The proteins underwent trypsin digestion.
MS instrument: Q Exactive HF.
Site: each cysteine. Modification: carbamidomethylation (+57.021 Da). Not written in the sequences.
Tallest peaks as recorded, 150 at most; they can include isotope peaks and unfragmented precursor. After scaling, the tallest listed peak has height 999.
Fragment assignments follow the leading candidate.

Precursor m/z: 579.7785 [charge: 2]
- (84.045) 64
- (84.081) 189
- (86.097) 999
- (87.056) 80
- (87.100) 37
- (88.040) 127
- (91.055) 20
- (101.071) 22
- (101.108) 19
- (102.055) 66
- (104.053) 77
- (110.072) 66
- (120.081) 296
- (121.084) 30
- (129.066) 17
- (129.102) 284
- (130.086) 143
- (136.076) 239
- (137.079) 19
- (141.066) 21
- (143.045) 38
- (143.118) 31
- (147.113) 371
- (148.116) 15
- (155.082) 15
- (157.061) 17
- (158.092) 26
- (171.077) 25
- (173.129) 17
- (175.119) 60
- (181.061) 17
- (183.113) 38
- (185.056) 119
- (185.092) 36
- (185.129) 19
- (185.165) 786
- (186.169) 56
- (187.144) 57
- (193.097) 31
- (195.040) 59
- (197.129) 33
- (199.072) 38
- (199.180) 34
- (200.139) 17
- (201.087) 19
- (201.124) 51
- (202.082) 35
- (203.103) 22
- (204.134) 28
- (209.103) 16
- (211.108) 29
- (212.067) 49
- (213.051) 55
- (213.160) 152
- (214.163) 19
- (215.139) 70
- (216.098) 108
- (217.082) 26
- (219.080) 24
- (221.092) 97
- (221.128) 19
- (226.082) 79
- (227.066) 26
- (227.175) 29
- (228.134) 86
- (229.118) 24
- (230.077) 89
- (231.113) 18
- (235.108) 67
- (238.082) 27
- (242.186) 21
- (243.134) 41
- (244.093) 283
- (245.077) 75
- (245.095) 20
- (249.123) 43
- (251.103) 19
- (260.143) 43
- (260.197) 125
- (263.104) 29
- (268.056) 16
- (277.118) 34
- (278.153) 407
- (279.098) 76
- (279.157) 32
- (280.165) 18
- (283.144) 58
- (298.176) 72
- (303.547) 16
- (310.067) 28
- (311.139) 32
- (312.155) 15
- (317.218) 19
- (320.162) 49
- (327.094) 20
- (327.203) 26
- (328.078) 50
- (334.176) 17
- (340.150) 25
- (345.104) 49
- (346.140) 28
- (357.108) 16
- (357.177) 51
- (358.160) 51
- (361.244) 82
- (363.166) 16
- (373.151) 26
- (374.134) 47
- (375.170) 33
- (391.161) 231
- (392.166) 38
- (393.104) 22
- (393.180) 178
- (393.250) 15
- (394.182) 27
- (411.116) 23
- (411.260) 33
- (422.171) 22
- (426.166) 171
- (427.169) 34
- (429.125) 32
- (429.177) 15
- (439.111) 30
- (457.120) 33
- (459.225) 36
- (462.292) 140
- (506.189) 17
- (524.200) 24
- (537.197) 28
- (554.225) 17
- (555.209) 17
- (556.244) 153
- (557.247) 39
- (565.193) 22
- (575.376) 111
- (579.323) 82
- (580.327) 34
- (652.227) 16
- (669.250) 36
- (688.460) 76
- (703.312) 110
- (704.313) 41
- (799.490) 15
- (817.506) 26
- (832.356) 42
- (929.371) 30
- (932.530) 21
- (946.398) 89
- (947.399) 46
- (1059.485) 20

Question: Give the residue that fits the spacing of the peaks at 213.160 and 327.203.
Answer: A gap of 114.043 fits asparagine (N), residue mass 114.043.

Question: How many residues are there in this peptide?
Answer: The peptide is 9 residues long.

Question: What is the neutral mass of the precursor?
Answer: Taking the proton mass 1.00728 off the m/z and then multiplying by 2 gives 1157.542 Da.

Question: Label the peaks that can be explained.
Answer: y1 +K 147.113 | y2 +M 278.153 | y3 +D 393.180 | y4 +Y 556.244 | y5 +F 703.312 | y6 +E 832.356 | y7 +N 946.398 | y8 +L 1059.485 | b2 +VL 213.160 | b3 +N 327.203 | y1-H2O 129.102 | y1-NH3 130.086 | y2-H2O 260.143 | y3-H2O 375.170 | y7-NH3 929.371 | a2 185.165 | int. LN-CO 200.139 | int. NE-CO 216.098 | int. NE-H2O 226.082 | int. LN 228.134 | int. NE 244.093 | int. EF-CO 249.123 | int. YD-CO 251.103 | int. EF 277.118 | int. YD 279.098 | int. FY-CO 283.144 | int. FY 311.139 | int. LNE 357.177 | int. NEF-H2O 373.151 | int. NEF 391.161 | int. FYD 426.166 | int. NEFY 554.225 | int. EFYD 555.209 | immonium E-H2O 84.045 | immonium K-NH3 84.081 | immonium L/I 86.097 | immonium N 87.056 | immonium D 88.040 | immonium K 101.108 | immonium E 102.055 | immonium M 104.053 | immonium F 120.081 | immonium Y 136.076 | immonium L/I M+1 87.100 | immonium F M+1 121.084 | immonium Y M+1 137.079 | y1 M+1 148.116 | a2 M+1 186.169 | b2 M+1 214.163 | int. NE M+1 245.095 | y2 M+1 279.157 | int. NEF M+1 392.166 | y3 M+1 394.182 | int. FYD M+1 427.169 | y4 M+1 557.247 | y5 M+1 704.313 | y7 M+1 947.399

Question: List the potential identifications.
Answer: VLNEFYDMK
Confidence in the match: high
Alternative assignments: none found

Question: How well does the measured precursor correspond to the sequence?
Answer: Against the calculated m/z of 579.7786, the error is -0.2 ppm.